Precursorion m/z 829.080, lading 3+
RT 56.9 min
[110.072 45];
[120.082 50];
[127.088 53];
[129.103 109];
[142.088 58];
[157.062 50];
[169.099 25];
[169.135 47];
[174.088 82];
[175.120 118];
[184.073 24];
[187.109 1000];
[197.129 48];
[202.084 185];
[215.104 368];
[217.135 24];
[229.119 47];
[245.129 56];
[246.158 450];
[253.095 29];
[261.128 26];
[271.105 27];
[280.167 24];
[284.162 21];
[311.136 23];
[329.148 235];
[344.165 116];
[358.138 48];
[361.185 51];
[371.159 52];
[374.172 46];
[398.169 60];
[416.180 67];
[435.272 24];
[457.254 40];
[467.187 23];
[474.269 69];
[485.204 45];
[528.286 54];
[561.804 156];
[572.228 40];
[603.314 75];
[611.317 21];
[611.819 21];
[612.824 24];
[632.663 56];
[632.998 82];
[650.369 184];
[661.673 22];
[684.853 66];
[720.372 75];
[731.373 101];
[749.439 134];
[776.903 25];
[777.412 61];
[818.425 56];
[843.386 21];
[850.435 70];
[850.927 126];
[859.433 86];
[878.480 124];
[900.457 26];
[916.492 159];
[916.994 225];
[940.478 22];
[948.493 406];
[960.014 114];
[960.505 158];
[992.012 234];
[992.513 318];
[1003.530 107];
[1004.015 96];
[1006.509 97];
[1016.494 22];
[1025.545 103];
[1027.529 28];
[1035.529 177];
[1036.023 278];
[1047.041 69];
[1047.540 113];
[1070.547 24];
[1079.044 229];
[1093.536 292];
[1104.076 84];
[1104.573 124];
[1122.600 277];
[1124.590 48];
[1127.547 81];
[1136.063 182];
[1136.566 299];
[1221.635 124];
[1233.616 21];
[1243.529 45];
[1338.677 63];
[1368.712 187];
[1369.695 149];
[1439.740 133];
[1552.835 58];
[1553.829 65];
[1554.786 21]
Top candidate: DVNSSSPVM(+15.99)LAFKSFQQELDAR (prob. 0.99)
Chemical formula: C107H169N29O37S
Monoisotopic mass: 2484.1955 Da
Explained intensity: 71%
Backbone bonds with an ion: 19 of 21
Protein match: Translin-associated protein X (TSNAX, Q99598)
Position in protein: 28-49
Measured neutral mass: 2484.218 Da
Fragment annotation: 120.082 is F immonium, 169.135 is int(PV-28), 174.088 is int(NS-28), 175.120 is y1, 184.073 is int(NS-18), 187.109 is a2, 197.129 is int(PV), 202.084 is int(NS), 215.104 is b2, 229.119 is int(LD), 246.158 is y2, 261.128 is int(M(+15.99)L), 284.162 is int(SPV), 311.136 is b3-18, 329.148 is b3, 344.165 is int(PVM(+15.99)), 361.185 is y3, 398.169 is b4-18, 416.180 is b4, 457.254 is int(PVM(+15.99)L), 474.269 is y4, 485.204 is b5-18, 528.286 is int(PVM(+15.99)LA), 603.314 is y5, 611.317 is y10(2+), 611.819 is y10(2+) iso1, 684.853 is y11(2+), 720.372 is y12(2+), 731.373 is y6, 850.435 is y14(2+), 859.433 is y7, 916.492 is y16-64(2+), 916.994 is y16-64(2+) iso1, 948.493 is y16(2+), 960.014 is y17-64(2+), 992.012 is y17(2+), 992.513 is y17(2+) iso1, 1003.530 is y18-64(2+), 1006.509 is y8, 1035.529 is y18(2+), 1036.023 is y18(2+) iso1, 1047.041 is y19-64(2+), 1047.540 is y19-64(2+) iso1, 1079.044 is y19(2+), 1093.536 is y9, 1127.547 is y20-17(2+), 1136.063 is y20(2+), 1136.566 is y20(2+) iso1, 1221.635 is y10, 1368.712 is y11, 1439.740 is y12, 1552.835 is y13, 1553.829 is y13 iso1

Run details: Species of origin: Homo sapiens. Enzyme used for proteolysis: trypsin. Fragmentation was carried out by HCD.